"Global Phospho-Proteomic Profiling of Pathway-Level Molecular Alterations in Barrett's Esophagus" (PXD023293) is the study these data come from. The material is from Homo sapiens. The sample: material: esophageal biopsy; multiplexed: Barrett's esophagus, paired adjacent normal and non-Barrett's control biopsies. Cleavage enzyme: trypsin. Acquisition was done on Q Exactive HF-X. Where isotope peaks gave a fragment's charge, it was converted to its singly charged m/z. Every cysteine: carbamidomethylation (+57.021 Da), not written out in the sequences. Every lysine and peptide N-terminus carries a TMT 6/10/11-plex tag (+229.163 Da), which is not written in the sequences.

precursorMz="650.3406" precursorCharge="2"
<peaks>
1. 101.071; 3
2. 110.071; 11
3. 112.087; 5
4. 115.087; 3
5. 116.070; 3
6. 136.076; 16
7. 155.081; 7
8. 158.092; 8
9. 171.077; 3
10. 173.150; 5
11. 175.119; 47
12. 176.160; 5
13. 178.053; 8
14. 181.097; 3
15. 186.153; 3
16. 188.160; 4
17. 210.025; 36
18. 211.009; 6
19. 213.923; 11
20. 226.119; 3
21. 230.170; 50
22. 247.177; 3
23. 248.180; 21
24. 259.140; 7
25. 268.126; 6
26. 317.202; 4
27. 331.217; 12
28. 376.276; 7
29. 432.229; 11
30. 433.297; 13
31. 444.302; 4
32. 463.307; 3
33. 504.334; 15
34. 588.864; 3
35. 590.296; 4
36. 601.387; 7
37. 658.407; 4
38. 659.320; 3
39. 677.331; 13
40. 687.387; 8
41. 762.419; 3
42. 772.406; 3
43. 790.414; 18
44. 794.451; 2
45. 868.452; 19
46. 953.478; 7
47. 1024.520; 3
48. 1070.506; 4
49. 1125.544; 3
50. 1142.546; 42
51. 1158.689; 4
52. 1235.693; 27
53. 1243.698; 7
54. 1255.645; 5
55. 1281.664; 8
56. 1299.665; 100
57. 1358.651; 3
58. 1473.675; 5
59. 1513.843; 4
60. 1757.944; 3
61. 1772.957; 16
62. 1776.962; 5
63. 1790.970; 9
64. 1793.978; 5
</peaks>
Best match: SDGTSLYATR
Confidence: 99%
Modifications: only the fixed ones | Calculated mass: 1298.6669 Da | Precursor error: -0.2 ppm | Explained intensity: 46% | Bond coverage: 8 of 9 | From protein: Probable arginine--tRNA ligase, mitochondrial (RARS2, Q5T160) | Taxon: Homo sapiens
Marked peaks: [(112.087, "imm. R-NH3"), (136.076, "imm. Y"), (158.092, "y1-NH3"), (175.119, "y1"), (230.170, "intact tag"), (259.140, "y2-NH3"), (317.202, "b1"), (432.229, "b2"), (590.296, "b4"), (659.320, "b5-H2O"), (677.331, "b5"), (762.419, "a6"), (772.406, "b6-H2O"), (790.414, "b6"), (868.452, "y8"), (953.478, "b7"), (1024.520, "b8"), (1299.665, "precursor")]